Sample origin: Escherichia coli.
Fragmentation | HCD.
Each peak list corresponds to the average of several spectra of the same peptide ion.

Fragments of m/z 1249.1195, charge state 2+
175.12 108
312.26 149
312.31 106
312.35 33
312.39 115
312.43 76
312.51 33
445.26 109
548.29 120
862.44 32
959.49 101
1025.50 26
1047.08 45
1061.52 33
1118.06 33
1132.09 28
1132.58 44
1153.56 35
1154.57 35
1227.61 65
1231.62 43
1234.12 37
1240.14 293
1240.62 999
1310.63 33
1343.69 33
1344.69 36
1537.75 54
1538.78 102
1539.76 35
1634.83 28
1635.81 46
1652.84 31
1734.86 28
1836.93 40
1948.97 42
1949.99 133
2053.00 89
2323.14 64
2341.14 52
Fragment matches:
175.12  y1 +R
445.26  y4 +QAA
1344.69  y13
1635.81  y15 +YQ
1734.86  y16 +V
1949.99  y18 +SQ
2341.14  y21 +YVE
548.29  b4
862.44  b7 +SQV
1025.50  b8 +Y
1153.56  b9 +Q
1537.75  b13
1836.93  b16 +N[Deamidated]LA
2053.00  b18 +SE
2323.14  b21 +QAA
1240.14  precursor-H2O++
1240.62  precursor-NH3++
1154.57  b9 isotope
Call: RYVESQVYQGVVEN[Deamidated]LASEQAAR
Reliability: very likely
Close rivals: RYVESQVYQ[Deamidated]GVVENLASEQAAR (long shot)
The site of the modification is ambiguous.
Modifications: deamidation on N14; Elemental formula: C107H169N31O38; Bonds covered: 10 of 21; Protein: ATP synthase gamma chain (atpG, P0ABA6); Taxon: Escherichia coli; Stretches of unproven order: Y2-E4, S5-Q6, G10-E13, N14-A16, S17-E18, Q19-A21